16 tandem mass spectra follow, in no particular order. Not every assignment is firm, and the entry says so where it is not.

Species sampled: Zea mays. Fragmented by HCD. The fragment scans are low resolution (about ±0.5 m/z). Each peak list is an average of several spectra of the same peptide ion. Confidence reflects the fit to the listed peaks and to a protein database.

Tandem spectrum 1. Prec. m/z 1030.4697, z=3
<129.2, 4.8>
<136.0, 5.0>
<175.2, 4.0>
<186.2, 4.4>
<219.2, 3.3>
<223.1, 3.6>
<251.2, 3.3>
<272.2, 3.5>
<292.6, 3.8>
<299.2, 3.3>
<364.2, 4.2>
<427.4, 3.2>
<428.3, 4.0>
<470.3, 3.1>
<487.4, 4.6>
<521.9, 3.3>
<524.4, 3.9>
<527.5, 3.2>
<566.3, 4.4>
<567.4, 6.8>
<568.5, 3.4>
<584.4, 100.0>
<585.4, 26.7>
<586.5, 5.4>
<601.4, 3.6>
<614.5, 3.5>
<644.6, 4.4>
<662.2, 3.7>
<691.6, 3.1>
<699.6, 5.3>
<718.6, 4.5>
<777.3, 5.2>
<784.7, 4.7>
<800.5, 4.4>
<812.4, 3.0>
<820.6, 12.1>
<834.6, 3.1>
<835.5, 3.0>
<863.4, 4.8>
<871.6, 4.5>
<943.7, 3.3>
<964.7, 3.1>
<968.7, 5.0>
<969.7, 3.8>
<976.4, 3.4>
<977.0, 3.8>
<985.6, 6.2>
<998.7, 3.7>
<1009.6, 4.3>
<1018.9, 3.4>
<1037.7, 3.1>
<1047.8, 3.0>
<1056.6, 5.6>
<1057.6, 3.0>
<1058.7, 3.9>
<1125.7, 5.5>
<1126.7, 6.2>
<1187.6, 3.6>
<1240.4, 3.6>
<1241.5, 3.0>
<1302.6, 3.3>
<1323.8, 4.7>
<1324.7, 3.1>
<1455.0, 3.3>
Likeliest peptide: SYLLHYGYQDTLN(deam)AFDMANATDPPTNR - tentative; SYLLHYGYQ(deam)DTLNAFDMANATDPPTNR - speculative
Interpreted peaks, assuming the first: y1 175.2; y4 487.4; y5 584.4; y6 699.6; y7 800.5; y8 871.6; y9 985.6; y10 1056.6; y11 1187.6; y12 1302.6; b2 251.2; b3 364.2; b5 614.5; b7 834.6; b9 1125.7; b14^2+ 820.6; y2-NH3 272.2; y4-NH3 470.3; y5-NH3 567.4; b11-H2O 1323.8; a2 223.1; y5-NH3 M+1 568.5; y5 M+1 585.4; y10 M+1 1057.6

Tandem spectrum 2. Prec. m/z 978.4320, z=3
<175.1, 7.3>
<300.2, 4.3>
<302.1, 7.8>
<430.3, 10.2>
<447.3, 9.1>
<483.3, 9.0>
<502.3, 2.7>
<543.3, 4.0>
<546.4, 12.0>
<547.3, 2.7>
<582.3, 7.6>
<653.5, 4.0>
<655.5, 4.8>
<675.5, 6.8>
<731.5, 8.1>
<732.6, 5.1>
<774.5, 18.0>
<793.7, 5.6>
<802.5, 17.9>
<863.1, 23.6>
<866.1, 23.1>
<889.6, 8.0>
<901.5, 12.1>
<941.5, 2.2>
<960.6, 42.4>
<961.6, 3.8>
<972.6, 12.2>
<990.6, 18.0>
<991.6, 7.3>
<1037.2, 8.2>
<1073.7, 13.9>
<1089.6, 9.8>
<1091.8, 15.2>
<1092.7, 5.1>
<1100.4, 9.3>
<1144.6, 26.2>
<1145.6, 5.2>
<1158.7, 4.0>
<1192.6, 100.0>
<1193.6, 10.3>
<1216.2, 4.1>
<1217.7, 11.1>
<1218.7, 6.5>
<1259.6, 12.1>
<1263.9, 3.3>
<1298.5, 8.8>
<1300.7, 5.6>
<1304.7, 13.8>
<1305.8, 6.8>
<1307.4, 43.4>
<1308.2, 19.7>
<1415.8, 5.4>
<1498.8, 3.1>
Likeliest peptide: STMPSDDQ(deam)GSNVQSGHSGAVTDVEVGGASR - tentative; STMPSDDQGSN(deam)VQSGHSGAVTDVEVGGASR - speculative; STMPSDDQGSNVQ(deam)SGHSGAVTDVEVGGASR - speculative
Interpreted peaks, assuming the first: y1 175.1; y5 447.3; y6 546.4; y7 675.5; y8 774.5; y9 889.6; y10 990.6; y11 1089.6; y13 1217.7; y14 1304.7; y16 1498.8; y17^2+ 793.7; y23^2+ 1100.4; y27^2+ 1307.4; y5-NH3 430.3; y23-H2O^2+ 1091.8; b3-H2O 302.1; a12 1192.6; y6 M+1 547.3; y10 M+1 991.6; y13 M+1 1218.7; y14 M+1 1305.8

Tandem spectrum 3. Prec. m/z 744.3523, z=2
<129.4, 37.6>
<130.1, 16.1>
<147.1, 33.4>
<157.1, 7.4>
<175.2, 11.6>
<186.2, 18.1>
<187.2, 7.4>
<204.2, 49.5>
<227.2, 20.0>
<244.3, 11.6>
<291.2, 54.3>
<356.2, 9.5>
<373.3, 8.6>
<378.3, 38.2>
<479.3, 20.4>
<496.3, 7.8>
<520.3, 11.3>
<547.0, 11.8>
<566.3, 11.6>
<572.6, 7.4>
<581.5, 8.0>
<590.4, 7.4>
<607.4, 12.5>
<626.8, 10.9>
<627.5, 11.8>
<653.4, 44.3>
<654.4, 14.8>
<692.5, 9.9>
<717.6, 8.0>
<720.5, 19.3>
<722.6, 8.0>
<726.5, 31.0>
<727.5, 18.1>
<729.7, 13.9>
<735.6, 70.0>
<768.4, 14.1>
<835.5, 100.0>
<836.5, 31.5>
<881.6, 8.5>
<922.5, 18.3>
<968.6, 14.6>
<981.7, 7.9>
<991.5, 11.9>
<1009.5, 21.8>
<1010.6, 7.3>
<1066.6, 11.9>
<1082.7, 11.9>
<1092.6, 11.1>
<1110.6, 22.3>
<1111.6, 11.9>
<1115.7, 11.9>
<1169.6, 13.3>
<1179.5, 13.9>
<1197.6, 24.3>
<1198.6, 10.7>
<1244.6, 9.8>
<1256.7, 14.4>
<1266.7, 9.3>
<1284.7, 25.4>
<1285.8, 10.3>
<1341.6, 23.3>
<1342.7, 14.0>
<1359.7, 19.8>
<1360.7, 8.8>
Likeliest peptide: SREFSLDSSTSSGK - firm
Chemical formula: C60H98N18O26
Calculated mass: 1486.6900 Da
Bonds covered: 12 of 13
Interpreted peaks: y1 147.1; y2 204.2; y3 291.2; y4 378.3; y5 479.3; y6 566.3; y7 653.4; y8 768.4; y9 881.6; y10 968.6; y11 1115.7; y12 1244.6; b2 244.3; b3 373.3; b4 520.3; b5 607.4; b6 720.5; b7 835.5; b8 922.5; b9 1009.5; b10 1110.6; b11 1197.6; b12 1284.7; b13 1341.6; y1-NH3 130.1; y2-H2O 186.2; b2-NH3 227.2; b3-NH3 356.2; b5-NH3 590.4; b9-H2O 991.5; b9-H2O^2+ 496.3; b10-H2O 1092.6; b11-H2O 1179.5; b12-H2O 1266.7; a9 981.7; a11 1169.6; a12 1256.7; precursor-H2O^2+ 735.6; y7 M+1 654.4; b7 M+1 836.5; b9 M+1 1010.6; b10 M+1 1111.6; b11 M+1 1198.6; b12 M+1 1285.8; b13 M+1 1342.7

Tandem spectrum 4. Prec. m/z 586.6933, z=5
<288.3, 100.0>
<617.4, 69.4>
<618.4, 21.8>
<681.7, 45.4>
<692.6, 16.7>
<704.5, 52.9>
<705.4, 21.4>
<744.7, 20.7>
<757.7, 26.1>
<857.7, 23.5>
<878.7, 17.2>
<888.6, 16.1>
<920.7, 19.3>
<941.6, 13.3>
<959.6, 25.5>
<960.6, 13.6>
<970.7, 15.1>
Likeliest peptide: SQIQTFLDHHGGPGVQHMALASDDVLR - good
Chemical formula: C126H197N39O40S
Calculated mass: 2928.4301 Da
Bonds covered: 6 of 26
Interpreted peaks: y2 288.3; y5 617.4; y6 704.5; y8 888.6; y9 959.6; b17^2+ 920.7; b19^3+ 681.7; y9-H2O 941.6; y5 M+1 618.4; y9 M+1 960.6

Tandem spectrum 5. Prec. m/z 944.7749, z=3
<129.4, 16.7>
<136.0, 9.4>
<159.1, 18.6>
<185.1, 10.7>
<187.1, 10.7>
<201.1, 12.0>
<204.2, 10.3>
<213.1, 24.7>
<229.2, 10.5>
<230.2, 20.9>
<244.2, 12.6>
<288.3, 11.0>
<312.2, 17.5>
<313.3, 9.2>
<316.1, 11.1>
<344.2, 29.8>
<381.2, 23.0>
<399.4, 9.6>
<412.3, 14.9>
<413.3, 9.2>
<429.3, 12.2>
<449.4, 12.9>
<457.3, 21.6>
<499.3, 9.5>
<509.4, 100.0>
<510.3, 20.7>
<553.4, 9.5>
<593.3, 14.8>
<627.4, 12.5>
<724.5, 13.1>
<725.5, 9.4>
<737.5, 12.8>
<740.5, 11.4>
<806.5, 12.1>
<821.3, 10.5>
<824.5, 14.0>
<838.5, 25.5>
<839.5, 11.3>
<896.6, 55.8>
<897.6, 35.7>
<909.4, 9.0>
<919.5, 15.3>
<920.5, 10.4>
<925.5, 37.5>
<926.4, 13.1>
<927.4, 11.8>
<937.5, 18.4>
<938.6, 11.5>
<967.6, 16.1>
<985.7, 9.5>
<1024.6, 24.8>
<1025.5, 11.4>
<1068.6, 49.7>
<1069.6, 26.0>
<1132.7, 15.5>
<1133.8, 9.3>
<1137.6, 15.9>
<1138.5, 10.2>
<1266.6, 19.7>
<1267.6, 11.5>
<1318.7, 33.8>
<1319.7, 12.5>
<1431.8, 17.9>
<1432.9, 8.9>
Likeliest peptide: VHQTGDVSLMPDVSVELVSN(deam)MMEEGK - good
Chemical formula: C118H194N30O44S3
Calculated mass: 2831.3027 Da
Bonds covered: 6 of 25
Interpreted peaks: y2 204.2; y5 593.3; b7 737.5; b8 824.5; b9 937.5; b10 1068.6; y2-NH3 187.1; y3-NH3 316.1; y7-H2O 821.3; b9-H2O 919.5; a11 1137.6; y8-NH3 or a9 909.4; b9-H2O M+1 920.5; b9 M+1 938.6; b10 M+1 1069.6

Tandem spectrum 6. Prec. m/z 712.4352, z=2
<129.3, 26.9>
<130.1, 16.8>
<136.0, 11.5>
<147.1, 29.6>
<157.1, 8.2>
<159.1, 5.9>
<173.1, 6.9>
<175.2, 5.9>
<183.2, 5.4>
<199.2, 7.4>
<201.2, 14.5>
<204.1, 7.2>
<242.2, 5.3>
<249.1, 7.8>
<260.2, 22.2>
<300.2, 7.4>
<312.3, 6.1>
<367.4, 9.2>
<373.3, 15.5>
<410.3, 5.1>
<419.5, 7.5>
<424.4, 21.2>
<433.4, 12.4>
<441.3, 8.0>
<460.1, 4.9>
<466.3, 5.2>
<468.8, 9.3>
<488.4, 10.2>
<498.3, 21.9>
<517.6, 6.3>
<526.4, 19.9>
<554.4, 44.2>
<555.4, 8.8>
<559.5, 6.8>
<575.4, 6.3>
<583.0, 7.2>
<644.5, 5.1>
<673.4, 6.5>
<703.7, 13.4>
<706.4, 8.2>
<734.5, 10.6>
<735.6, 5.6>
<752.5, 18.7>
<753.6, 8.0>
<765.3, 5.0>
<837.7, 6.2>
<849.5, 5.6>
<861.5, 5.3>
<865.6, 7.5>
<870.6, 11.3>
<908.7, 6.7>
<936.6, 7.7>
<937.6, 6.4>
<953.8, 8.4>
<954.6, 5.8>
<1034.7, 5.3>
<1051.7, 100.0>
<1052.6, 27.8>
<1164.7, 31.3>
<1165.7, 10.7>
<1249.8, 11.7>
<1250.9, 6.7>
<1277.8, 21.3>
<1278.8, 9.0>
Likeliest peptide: RQGVIPTIADLLK - firm
Chemical formula: C64H114N18O18
Calculated mass: 1422.8558 Da
Bonds covered: 8 of 12
Interpreted peaks: y1 147.1; y2 260.2; y3 373.3; y4 488.4; y5 559.5; y8 870.6; b4 441.3; b5 554.4; b7 752.5; b8 865.6; b8^2+ 433.4; b9 936.6; b10 1051.7; b11 1164.7; b12 1277.8; y2-H2O 242.2; b4-NH3 424.4; b7-H2O 734.5; b10-NH3 1034.7; a5 526.4; a9 908.7; y12-H2O or a12 1249.8; precursor-H2O^2+ 703.7; b5 M+1 555.4; b7 M+1 753.6; b10 M+1 1052.6; b11 M+1 1165.7; b12 M+1 1278.8

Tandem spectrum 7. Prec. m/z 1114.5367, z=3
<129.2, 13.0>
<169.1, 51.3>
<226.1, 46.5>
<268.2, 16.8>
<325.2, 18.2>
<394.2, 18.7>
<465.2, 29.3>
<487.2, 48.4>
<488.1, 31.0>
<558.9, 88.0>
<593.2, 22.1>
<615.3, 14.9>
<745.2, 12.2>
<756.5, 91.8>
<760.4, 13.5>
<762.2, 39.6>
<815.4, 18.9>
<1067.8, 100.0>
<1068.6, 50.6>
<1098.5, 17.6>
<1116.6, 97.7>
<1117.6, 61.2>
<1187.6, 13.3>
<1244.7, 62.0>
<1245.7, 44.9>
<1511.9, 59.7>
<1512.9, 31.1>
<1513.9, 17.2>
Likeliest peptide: (ac)-TEDVQM(ox)N(deam)DSEPQPAASAPAVGAPALSTLHHLK - tentative; (ac)-TEDVQM(ox)NDSEPQ(deam)PAASAPAVGAPALSTLHHLK - speculative
Interpreted peaks, assuming the first: y10 1116.6; y10^2+ 558.9; y11 1187.6; y12 1244.7; y15 1511.9; y15^2+ 756.5; y22^2+ 1067.8; b4 487.2; b5 615.3; b6 762.2; y1-H2O 129.2; y10-H2O 1098.5; b6-NH3 745.2; y10 M+1 1117.6; y12 M+1 1245.7; y15 M+1 1512.9

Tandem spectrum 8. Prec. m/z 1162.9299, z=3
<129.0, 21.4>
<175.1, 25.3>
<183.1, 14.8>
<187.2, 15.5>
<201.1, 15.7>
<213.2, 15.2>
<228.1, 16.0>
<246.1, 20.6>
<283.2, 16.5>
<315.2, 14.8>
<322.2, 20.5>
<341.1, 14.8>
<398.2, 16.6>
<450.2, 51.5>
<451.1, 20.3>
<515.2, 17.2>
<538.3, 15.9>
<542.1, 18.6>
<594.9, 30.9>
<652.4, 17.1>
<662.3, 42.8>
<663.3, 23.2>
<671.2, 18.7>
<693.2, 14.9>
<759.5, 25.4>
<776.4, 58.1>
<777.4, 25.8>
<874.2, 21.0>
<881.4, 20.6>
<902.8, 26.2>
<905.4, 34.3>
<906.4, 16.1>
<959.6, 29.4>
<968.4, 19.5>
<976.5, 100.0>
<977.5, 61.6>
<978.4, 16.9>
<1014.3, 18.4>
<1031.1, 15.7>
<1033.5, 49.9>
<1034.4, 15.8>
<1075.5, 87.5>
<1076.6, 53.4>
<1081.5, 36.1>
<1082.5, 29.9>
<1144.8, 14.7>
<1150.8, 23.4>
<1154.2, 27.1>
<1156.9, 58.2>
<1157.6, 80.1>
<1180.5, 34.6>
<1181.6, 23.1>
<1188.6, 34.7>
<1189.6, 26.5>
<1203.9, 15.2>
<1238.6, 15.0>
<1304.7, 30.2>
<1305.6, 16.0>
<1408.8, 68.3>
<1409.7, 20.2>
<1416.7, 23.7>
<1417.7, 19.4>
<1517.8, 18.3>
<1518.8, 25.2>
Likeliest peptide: SWDGPKPISIVGSTGSIGTQ(deam)TLDIVAENPDKFR - fair; SWDGPKPISIVGSTGSIGTQTLDIVAEN(deam)PDKFR - speculative
Interpreted peaks, assuming the first: y1 175.1; y2 322.2; y3 450.2; y4^2+ 283.2; y5 662.3; y6 776.4; y7 905.4; y8 976.5; y9 1075.5; y9^2+ 538.3; y10 1188.6; y10^2+ 594.9; y11^2+ 652.4; y12 1416.7; y13 1517.8; y13^2+ 759.5; y16^2+ 902.8; y17^2+ 959.6; y22^2+ 1154.2; y23^2+ 1203.9; y27^2+ 1408.8; y30^3+ 1033.5; b6 671.2; b8 881.4; b9 968.4; b10 1081.5; b11 1180.5; a2 246.1; a5 515.2; precursor-H2O^3+ 1156.9; y3 M+1 451.1; y5 M+1 663.3; y6 M+1 777.4; y7 M+1 906.4; y8 M+1 977.5; y9 M+1 1076.6; b10 M+1 1082.5; b11 M+1 1181.6; y10 M+1 1189.6; y12 M+1 1417.7

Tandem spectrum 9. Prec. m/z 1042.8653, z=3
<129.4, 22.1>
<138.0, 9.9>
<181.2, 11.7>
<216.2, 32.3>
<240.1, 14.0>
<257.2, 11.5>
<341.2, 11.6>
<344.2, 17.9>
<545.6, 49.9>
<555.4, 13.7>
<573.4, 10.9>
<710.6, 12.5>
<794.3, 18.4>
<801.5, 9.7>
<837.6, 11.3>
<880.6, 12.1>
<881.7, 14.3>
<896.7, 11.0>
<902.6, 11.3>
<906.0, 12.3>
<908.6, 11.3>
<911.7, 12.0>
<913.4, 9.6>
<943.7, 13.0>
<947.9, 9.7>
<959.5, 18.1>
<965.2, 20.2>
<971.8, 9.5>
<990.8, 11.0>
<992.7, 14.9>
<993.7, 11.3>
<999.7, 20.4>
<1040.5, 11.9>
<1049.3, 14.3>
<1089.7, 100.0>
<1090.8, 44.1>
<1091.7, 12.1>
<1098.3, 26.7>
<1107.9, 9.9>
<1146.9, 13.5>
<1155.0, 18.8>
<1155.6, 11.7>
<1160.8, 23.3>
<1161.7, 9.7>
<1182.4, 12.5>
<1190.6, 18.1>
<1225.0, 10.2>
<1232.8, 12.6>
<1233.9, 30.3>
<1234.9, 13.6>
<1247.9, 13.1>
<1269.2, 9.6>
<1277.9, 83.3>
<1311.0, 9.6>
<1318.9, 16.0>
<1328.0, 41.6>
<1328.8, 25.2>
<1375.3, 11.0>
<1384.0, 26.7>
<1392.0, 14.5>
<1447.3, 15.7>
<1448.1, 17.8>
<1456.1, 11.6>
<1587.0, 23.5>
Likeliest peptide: SQQQTSSALVVADHSPAN(deam)GSAPPANHLTLVK - fair; SQQQTSSALVVADHSPANGSAPPAN(deam)HLTLVK - speculative
Interpreted peaks, assuming the first: y5 573.4; y9 992.7; y10 1089.7; y10^2+ 545.6; y11 1160.8; y12 1247.9; y20^2+ 999.7; y21^2+ 1049.3; y24^2+ 1190.6; y25^2+ 1233.9; y27^2+ 1328.0; b2 216.2; b3 344.2; y29-H2O^2+ 1447.3; b8-NH3 801.5; b5-H2O or y5-H2O 555.4; y6 or y14^2+ 710.6; y24^3+ or y16^2+ 794.3; y26^2+ or b26^2+ 1277.9; y9 M+1 993.7; y10 M+1 1090.8; y11 M+1 1161.7

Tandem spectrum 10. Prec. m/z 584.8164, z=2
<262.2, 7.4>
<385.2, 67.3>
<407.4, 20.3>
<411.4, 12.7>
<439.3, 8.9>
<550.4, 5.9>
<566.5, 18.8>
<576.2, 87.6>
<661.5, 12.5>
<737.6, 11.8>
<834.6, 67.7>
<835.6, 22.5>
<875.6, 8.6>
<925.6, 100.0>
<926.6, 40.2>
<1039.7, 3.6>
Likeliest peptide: RHITLGSC(cam)PK - good
Chemical formula: C49H85N17O14S
Calculated mass: 1167.6183 Da
Bonds covered: 4 of 9
Interpreted peaks: y6 661.5; y8 875.6; b3 407.4; b8 925.6; a7 737.6; precursor-H2O^2+ 576.2; b8 M+1 926.6

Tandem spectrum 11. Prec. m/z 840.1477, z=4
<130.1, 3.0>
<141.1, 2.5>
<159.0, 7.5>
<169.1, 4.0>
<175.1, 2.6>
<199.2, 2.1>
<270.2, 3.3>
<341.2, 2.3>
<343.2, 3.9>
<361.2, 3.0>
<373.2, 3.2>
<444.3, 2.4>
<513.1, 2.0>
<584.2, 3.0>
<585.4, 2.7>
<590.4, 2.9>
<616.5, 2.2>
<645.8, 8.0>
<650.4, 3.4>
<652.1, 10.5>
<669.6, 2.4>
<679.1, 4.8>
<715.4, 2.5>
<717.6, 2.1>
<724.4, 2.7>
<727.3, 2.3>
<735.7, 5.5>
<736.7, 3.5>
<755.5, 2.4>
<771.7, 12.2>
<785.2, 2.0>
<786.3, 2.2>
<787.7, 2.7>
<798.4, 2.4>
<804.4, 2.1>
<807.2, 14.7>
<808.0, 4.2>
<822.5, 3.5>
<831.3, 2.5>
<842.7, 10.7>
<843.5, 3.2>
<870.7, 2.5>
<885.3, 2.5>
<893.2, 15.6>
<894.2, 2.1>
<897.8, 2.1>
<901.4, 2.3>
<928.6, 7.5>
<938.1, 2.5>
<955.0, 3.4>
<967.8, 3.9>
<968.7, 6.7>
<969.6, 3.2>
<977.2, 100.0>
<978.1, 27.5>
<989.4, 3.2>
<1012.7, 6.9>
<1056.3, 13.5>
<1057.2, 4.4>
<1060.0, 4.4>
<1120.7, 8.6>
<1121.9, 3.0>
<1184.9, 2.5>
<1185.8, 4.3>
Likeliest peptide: SSWADSVANAEESAPATAAANGSVATHSTSRPTR - firm
Chemical formula: C137H217N45O54
Calculated mass: 3356.5618 Da
Bonds covered: 12 of 33
Interpreted peaks: y3 373.2; y5 616.5; y15^2+ 771.7; y16^2+ 807.2; y17^2+ 842.7; y18^2+ 893.2; y19^2+ 928.6; y20^2+ 977.2; y20^3+ 652.1; y21^2+ 1012.7; y23^2+ 1120.7; b3 361.2; b10 989.4; y20-H2O^3+ 645.8; b3-H2O 343.2; b9-NH3 901.4; immonium W 159.0

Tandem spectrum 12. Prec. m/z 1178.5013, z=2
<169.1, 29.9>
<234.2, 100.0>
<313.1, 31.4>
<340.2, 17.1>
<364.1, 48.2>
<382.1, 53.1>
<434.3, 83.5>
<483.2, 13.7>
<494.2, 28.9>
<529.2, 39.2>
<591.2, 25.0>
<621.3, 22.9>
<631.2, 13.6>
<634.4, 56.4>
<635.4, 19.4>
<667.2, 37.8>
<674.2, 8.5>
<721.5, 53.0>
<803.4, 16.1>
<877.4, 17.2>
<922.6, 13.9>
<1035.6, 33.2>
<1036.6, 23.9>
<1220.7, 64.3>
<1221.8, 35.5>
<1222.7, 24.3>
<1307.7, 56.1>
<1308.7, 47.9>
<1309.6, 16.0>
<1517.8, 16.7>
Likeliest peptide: SGGSSES(ph)S(ph)PLSGQNSLSSLSISK - speculative; SGGSS(ph)ESS(ph)PLSGQNSLSSLSISK - speculative; SGGS(ph)SESS(ph)PLSGQNSLSSLSISK - speculative; S(ph)GGSSESS(ph)PLSGQNSLSSLSISK - speculative
Interpreted peaks, assuming the first: y2 234.2; y4 434.3; y6 634.4; y7 721.5; y10 1035.6; y12 1220.7; y13 1307.7; y15 1517.8; y17-H3PO4^2+ 877.4; y6 M+1 635.4; y10 M+1 1036.6; y12 M+1 1221.8; y13 M+1 1308.7

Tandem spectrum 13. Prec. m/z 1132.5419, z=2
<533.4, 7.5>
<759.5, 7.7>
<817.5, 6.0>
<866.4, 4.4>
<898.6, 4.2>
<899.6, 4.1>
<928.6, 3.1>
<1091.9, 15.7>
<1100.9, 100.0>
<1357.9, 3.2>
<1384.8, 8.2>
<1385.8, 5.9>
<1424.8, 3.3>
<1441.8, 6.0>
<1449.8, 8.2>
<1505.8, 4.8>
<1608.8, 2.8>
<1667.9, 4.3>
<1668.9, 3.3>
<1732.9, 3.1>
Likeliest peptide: no reliable match

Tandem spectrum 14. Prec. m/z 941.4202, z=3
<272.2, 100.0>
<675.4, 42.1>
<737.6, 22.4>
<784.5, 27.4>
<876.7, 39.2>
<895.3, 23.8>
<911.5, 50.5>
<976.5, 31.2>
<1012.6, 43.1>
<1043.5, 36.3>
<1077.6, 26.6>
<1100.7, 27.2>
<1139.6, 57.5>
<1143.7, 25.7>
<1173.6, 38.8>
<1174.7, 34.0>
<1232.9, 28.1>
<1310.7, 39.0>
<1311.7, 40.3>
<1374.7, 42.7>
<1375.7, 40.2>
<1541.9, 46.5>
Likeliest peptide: SAISSDNPADLYDVHVYTSSGDM(ox)FSK - tentative
Interpreted peaks: y12 1374.7; y13^2+ 737.6; y15^2+ 876.7; y22^2+ 1232.9; b3 272.2; b15-H2O^2+ 784.5; b7 or b13^2+ 675.4; y12 M+1 1375.7

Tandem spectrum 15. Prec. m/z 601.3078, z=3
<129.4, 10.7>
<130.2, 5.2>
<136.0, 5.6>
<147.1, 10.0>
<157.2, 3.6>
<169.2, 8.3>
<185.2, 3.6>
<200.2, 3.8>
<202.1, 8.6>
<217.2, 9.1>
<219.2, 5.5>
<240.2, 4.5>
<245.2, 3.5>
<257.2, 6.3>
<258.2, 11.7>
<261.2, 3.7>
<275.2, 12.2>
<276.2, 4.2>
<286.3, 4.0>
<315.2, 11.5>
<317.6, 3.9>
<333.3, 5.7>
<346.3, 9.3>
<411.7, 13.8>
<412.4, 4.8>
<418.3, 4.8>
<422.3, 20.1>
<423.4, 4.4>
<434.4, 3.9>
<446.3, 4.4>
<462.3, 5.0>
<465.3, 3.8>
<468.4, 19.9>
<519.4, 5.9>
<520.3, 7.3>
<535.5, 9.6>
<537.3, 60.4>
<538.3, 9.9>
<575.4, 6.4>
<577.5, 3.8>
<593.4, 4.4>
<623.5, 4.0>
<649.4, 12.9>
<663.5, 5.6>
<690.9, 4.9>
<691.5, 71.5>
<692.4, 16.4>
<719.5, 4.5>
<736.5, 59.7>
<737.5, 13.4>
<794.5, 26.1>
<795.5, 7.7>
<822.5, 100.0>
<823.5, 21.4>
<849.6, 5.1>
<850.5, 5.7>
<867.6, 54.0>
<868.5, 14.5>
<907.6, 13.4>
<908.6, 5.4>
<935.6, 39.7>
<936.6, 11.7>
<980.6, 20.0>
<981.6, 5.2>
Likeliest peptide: RPPADPGMLMSNLFQK - firm
Chemical formula: C79H128N22O22S2
Calculated mass: 1800.9015 Da
Bonds covered: 9 of 15
Interpreted peaks: y1 147.1; y2 275.2; y4 535.5; y5 649.4; y6 736.5; y7 867.6; y7^2+ 434.4; y8 980.6; b5 537.3; b7^2+ 346.3; b8 822.5; b8^2+ 411.7; b9 935.6; b9^2+ 468.4; b11^2+ 577.5; y2-H2O 257.2; y2-NH3 258.2; y6-NH3 719.5; y7-NH3 850.5; b3-H2O 333.3; b5-H2O 519.4; b5-NH3 520.3; a7 663.5; y3 or b4 422.3; b5 M+1 538.3; y6 M+1 737.5; y7 M+1 868.5; b9 M+1 936.6; y8 M+1 981.6

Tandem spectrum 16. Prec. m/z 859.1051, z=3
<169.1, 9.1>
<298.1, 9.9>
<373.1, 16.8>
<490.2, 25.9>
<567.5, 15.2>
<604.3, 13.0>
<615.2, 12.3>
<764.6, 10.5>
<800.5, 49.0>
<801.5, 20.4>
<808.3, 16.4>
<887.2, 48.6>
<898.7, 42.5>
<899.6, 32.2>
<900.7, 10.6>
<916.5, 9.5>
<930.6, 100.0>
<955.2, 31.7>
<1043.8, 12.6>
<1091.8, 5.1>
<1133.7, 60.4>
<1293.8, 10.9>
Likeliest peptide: VEFNIISGTSM(ox)SC(cam)PHVSGLAALLR - good
Chemical formula: C111H183N31O35S2
Calculated mass: 2574.2934 Da
Bonds covered: 9 of 23
Interpreted peaks: y8 800.5; y9 899.6; y11 1133.7; y11^2+ 567.5; y12 1293.8; y14^2+ 764.6; y15^2+ 808.3; y17^2+ 887.2; y18^2+ 930.6; b4 490.2; y21-H2O^2+ 1091.8; y20^2+ or b20-H2O^2+ 1043.8; y8 M+1 801.5; y9 M+1 900.7